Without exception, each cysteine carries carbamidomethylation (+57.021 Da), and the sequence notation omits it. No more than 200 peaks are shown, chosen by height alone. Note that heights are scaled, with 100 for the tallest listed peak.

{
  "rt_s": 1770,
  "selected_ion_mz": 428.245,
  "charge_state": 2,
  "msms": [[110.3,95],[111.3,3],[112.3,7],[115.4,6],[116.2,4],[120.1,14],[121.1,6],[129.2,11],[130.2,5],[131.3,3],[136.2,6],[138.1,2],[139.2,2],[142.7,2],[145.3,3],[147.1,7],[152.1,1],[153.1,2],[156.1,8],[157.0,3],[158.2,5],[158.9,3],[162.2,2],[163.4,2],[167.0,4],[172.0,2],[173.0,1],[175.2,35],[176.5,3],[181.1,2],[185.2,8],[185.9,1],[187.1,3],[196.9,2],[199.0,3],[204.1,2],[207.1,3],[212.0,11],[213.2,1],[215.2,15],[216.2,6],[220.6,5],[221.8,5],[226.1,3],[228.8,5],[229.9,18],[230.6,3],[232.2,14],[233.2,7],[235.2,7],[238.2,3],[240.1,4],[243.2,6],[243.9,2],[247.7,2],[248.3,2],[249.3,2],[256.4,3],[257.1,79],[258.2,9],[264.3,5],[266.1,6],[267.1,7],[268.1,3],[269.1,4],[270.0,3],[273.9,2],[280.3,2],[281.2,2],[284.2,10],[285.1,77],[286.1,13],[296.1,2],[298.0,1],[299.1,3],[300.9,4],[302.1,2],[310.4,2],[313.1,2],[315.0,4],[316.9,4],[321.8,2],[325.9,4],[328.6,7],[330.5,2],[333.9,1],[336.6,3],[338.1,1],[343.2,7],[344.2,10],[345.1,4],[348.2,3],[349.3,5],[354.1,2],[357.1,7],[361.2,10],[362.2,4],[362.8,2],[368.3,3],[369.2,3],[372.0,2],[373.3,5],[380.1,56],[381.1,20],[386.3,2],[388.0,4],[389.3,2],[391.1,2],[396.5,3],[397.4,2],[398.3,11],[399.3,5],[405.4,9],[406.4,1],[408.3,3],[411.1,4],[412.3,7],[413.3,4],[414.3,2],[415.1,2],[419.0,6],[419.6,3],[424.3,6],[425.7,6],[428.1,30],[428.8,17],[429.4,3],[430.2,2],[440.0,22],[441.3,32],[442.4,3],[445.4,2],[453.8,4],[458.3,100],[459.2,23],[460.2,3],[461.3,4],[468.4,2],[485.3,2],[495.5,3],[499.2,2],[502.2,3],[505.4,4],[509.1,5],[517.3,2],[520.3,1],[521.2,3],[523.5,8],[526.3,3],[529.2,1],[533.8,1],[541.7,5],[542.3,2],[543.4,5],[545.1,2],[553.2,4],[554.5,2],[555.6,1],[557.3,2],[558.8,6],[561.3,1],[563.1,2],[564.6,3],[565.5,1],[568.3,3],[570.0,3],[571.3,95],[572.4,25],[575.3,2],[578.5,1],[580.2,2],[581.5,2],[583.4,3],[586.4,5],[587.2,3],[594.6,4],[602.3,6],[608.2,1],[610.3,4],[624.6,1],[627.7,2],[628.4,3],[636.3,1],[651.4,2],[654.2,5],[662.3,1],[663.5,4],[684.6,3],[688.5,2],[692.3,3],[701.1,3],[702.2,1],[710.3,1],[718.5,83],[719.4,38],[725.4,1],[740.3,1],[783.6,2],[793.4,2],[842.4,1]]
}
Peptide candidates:
1. HFLPSVR [highly likely]
Elemental formula: C40H62N12O9
Calculated mass: 854.4763 Da
Share of listed intensity explained: 48%
Bonds covered: 5 of 6
Ions assigned: 120.1 = Imm-F, 175.2 = y1, 229.9 = y4 2+, 257.1 = a2, 267.1 = b2-H2O, 285.1 = b2, 344.2 = y3-NH3, 361.2 = y3, 380.1 = b3-H2O, 381.1 = b3-H2O isotope, 398.3 = b3, 441.3 = y4-NH3, 442.4 = y4-NH3 isotope, 458.3 = y4, 459.2 = y4 isotope, 571.3 = y5, 572.4 = y5 isotope, 718.5 = y6, 719.4 = y6 isotope

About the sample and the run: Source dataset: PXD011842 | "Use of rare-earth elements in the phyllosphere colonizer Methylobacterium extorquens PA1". The sample derives from Methylorubrum extorquens PA1. The sample: strain: PA1; material: bacterial cells; setting: in planta (Arabidopsis thaliana phyllosphere). Peptides were produced with trypsin as the protease. Spectra from Orbitrap Fusion, fragmentation method HCD. MS2 resolution: low (0.5 m/z tolerance).